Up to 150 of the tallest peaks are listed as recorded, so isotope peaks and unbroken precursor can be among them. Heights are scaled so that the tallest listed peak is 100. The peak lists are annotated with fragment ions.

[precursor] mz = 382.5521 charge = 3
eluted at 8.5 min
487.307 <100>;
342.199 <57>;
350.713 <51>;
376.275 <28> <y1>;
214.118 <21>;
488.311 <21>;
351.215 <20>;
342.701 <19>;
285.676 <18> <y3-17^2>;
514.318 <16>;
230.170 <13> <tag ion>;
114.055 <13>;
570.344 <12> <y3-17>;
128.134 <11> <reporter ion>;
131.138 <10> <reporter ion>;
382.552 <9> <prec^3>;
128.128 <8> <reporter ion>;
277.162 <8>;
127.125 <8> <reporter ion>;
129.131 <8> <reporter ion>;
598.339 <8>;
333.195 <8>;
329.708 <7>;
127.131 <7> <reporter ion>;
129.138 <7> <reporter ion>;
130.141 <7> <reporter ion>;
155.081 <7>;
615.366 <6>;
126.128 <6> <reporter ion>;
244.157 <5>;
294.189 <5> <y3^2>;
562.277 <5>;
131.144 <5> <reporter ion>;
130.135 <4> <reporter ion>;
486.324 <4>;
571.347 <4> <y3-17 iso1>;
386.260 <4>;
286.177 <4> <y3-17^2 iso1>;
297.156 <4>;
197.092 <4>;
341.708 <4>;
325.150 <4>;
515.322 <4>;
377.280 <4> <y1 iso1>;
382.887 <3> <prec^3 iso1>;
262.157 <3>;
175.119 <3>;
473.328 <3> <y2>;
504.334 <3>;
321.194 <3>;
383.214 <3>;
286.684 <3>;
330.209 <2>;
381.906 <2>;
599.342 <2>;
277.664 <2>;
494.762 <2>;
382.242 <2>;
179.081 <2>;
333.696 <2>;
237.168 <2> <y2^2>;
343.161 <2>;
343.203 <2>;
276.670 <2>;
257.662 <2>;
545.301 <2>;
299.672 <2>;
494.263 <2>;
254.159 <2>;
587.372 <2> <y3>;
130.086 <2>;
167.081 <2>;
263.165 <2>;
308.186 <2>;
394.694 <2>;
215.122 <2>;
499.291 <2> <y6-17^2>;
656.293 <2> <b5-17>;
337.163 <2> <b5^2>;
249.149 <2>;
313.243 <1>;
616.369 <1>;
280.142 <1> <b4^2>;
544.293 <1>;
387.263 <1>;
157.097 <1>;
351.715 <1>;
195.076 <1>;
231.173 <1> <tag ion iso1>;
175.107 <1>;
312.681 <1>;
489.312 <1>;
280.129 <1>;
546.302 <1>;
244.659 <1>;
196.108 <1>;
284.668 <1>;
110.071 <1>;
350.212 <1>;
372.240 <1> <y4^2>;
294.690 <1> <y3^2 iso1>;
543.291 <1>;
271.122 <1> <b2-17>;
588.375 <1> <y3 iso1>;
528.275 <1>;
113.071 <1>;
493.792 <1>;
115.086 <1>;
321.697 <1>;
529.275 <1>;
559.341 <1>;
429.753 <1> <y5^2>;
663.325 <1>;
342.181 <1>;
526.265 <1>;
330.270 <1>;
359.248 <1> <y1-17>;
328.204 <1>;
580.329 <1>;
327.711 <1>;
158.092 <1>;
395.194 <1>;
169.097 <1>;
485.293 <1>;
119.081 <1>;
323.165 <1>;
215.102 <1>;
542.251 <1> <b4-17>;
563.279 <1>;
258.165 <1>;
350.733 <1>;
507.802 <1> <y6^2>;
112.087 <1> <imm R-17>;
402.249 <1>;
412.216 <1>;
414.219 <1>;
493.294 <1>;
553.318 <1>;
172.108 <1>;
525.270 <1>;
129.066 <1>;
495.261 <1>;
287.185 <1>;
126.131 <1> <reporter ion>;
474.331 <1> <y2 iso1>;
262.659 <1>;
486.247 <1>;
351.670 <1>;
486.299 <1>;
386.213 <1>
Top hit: MRDRNPK[+229.1629]
How sure: 98%
Other candidates: none
Modifications: a TMT 6/10/11-plex tag on K7 | Calculated monoisotopic mass: 1144.6338 Da | Error: +0.6 ppm | Matched intensity: 28% | Bond coverage: 6 of 6 | Protein match: Sodium/potassium-transporting ATPase subunit alpha-2 (Atp1a2, Q6PIE5) | Location: 468-474 | Organism: Mus musculus | Observed mass: 1144.634 Da | Order taken from the database: none

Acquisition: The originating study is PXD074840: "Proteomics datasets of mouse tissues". Source species: Mus musculus. Sample conditions: strain: C57BL/6N; sex: male and female mixed in TMT set. Enzymatic digestion was performed using trypsin. Instrument used: Orbitrap Exploris 240. Fragmentation used: HCD.